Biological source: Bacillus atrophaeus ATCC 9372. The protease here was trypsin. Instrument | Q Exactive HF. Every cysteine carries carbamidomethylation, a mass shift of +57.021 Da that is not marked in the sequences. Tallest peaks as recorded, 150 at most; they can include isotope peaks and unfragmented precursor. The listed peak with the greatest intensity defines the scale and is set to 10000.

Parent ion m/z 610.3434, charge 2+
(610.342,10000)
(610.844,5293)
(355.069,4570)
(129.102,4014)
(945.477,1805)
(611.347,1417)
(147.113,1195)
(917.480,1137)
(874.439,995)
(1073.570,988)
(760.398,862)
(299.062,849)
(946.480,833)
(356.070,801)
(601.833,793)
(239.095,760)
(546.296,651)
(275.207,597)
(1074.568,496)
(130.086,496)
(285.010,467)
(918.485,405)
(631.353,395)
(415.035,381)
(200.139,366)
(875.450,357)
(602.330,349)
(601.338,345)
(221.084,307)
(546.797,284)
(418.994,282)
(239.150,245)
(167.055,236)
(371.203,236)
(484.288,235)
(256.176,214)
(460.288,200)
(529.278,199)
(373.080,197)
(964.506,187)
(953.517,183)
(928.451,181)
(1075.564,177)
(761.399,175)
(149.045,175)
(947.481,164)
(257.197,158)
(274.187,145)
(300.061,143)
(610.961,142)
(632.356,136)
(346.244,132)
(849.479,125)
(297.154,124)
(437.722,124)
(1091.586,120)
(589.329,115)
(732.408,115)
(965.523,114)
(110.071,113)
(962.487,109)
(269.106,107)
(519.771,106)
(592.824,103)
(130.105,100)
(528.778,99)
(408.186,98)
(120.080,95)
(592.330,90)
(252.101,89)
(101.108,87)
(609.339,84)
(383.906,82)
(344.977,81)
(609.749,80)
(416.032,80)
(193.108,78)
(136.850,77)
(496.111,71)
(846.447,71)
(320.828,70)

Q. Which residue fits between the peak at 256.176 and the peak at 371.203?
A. The residue mass of aspartate (D) is 115.027, which matches the gap of 115.027.

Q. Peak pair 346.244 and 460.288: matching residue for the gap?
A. Taking the difference yields 114.044, in agreement with asparagine (N), residue mass 114.043.

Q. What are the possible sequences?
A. VRDLFENAKK
Reliability: confident, 99%

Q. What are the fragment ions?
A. 101.11 is immonium K | 120.08 is immonium F | 129.10 is y1-H2O | 130.09 is y1-NH3 | 130.11 is y1-H2O 13C | 147.11 is y1 | 239.15 is b2-NH3 | 256.18 is b2 | 257.20 is y2-H2O | 275.21 is y2 | 346.24 is y3 | 371.20 is b3 | 437.72 is b7^2 | 460.29 is y4 | 484.29 is b4 | 528.78 is b9-NH3^2 | 589.33 is y5 | 601.34 is precursor-H2O^2 | 601.83 is precursor-NH3^2 | 602.33 is precursor-NH3^2 13C | 610.34 is precursor^2 | 610.84 is precursor^2 13C | 611.35 is precursor^2 13C2 | 631.35 is b5 | 632.36 is b5 13C | 760.40 is b6 | 761.40 is b6 13C | 846.45 is a7 | 849.48 is y7 | 874.44 is b7 | 875.45 is b7 13C | 917.48 is a8 | 918.49 is a8 13C | 928.45 is b8-NH3 | 945.48 is b8 | 946.48 is b8 13C | 947.48 is b8 13C2 | 964.51 is y8 | 1073.57 is b9 | 1074.57 is b9 13C | 1075.56 is b9 13C2

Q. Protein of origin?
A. ATP-dependent zinc metalloprotease FtsH (ftsH, A0ABN3ZFS3), residues 242 to 251.

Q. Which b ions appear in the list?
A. b2, b3, b4, b5, b6, b7, b8 and b9.

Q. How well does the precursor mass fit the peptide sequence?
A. The theoretical value, m/z 610.3433, yields a relative error of +0.1 ppm.